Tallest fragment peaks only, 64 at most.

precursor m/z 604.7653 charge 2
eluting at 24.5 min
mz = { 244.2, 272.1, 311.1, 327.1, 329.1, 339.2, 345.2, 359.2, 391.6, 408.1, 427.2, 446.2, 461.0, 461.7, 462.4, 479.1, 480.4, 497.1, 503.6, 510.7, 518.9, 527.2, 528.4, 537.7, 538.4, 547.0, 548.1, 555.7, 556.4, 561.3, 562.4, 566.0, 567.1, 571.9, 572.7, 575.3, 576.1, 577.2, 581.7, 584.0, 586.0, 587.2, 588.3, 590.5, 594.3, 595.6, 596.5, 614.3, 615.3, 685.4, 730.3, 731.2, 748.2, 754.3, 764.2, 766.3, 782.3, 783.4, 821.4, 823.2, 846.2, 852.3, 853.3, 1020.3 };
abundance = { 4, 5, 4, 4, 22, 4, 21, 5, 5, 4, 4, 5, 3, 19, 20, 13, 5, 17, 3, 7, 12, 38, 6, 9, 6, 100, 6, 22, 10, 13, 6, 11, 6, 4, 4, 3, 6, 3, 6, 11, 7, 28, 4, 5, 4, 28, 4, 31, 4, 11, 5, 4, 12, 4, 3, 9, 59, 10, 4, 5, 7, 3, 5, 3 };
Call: TSS[+79.9663]APASPASPR
P(correct): 0.80
Alternatives: TS[+79.9663]SAPASPASPR - 0.05
Protein: SH2B adapter protein 3 (Sh2b3, O09039) | Observed mass: 1207.516 Da
Annotation (top candidate): 272.1 is y2 | 329.1 is b4-H3PO4 | 359.2 is y3 | 461.7 is y10-H3PO4++ | 497.1 is b6-H3PO4 | 527.2 is y5 | 528.4 is y5 M+1 | 555.7 is prec-H3PO4++ | 595.6 is prec-H2O++ | 614.3 is y6 | 615.3 is y6 M+1 | 685.4 is y7 | 782.3 is y8 | 783.4 is y8 M+1 | 853.3 is y9

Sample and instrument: organism=Mus musculus. Sample conditions: run type: fraction series; material: testis; extract: phosphopeptides, SCX-IMAC enrichment; fraction: 4. For digestion, trypsin was used. For these measurements the instrument was LTQ Orbitrap and fragmentation was done by CID. MS2 resolution: low (0.5 m/z tolerance).